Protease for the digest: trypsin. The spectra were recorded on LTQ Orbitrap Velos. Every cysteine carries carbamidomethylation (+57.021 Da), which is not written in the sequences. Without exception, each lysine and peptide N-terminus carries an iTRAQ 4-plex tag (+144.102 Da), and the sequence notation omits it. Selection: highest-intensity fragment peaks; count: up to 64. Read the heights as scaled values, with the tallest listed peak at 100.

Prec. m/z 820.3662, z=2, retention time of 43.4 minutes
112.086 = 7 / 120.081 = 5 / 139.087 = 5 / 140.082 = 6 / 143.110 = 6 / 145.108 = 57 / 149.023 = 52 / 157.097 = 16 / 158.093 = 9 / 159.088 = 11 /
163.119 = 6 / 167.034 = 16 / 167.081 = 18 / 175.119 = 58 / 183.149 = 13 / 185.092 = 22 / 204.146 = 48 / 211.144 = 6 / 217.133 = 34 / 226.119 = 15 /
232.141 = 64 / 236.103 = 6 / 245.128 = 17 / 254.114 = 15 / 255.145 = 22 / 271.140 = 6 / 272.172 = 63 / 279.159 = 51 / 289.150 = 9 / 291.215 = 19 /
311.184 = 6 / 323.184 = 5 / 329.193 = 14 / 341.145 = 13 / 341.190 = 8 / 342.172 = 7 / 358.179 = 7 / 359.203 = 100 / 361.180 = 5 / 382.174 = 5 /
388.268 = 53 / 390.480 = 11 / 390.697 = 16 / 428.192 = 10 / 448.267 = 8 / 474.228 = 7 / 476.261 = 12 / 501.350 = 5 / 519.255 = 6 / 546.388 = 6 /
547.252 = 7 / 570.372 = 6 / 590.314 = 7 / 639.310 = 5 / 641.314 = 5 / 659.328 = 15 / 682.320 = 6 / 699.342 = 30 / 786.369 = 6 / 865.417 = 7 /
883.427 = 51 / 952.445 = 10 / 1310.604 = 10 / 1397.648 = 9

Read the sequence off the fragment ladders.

The precursor at m/z 820.3662, charge 2+, has a neutral mass of 1638.718 Da.

Beginning at water plus a proton (19.018), read the y ions from the C-terminus:
y1 175.119: +156.101 = R
y2 272.172: +97.053 = P
y3 359.203: +87.031 = S
y4 474.228: +115.025 = D
y6 699.342: +225.114 = maybe P + Q; order not shown
y7 786.369: +87.027 = S
y8 883.427: +97.058 = P
Gap from the last y ion to MH+: 756.30 = residues not identified by this step

b series | from N-terminus | start H+ (1.007):
b1 232.141: +231.134 = S with the terminal +144.10
b2 329.193: +97.052 = P
b3 476.261: +147.068 = F

b 476.261 plus y 883.427 differs from the neutral mass plus two protons by 281.04 = residues not identified by this step

What the steps support is SPF(281.04 Da)PS(225.114 Da)DSPR; they leave the rest open.

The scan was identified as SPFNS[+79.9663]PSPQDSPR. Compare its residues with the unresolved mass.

281.04: NS[+79.9663], 281.041 by calculation
225.114: PQ, 225.111 by calculation
The whole peptide comes to 1638.716 Da, against 1638.718 measured.

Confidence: 99%
Assigned peaks:
ion	m/z
y3	359.203
b1	232.141
y2	272.172
y1	175.119
whole tag	145.108
y8	883.427
a1	204.146
PF-CO internal	217.133
y6	699.342
y2-NH3	255.145
PS internal	185.092
PS-H2O internal	167.081
PF internal	245.128
PS-CO internal	157.097
PQ internal	226.119
b5-H3PO4	659.328
b2	329.193
PQD internal	341.145
b3	476.261
y9-H3PO4	952.445
y12-H3PO4	1310.604
y1-NH3	158.093
a3	448.267
y3-H2O	341.190
y4	474.228
immonium R-NH3	112.086
y8-H2O	865.417
y7	786.369
y6-NH3	682.320
b2-H2O	311.184
immonium F	120.081